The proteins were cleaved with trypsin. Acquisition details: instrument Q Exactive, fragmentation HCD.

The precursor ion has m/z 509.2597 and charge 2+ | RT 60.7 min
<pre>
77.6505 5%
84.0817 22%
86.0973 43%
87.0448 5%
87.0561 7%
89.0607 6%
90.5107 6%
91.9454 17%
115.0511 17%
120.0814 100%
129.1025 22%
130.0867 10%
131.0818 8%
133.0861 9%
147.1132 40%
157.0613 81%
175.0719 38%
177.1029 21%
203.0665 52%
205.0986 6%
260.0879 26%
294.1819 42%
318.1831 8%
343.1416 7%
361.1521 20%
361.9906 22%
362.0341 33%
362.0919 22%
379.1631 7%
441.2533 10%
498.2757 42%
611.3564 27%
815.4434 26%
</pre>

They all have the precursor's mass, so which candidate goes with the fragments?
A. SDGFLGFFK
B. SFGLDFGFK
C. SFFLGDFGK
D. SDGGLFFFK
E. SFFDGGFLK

A = SDGFLGFFK. Per candidate, the matched b and y ions number 8 for A, 3 for B, 1 for C, 6 for D and 1 for E.

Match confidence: 99%
Interpreted peaks: Imm-F (120.0814) | b2 (203.0665) | Imm-L/I (86.0973) | y2 (294.1819) | y4 (498.2757) | y1 (147.1132) | a2 (175.0719) | y5 (611.3564) | b3 (260.0879) | y7 (815.4434) | Imm-K-NH3 (84.0817) | y1-H2O (129.1025) | internal-GF-CO (177.1029) | y3 (441.2533) | y1-NH3 (130.0867) | internal-GFL (318.1831) | internal-GF (205.0986)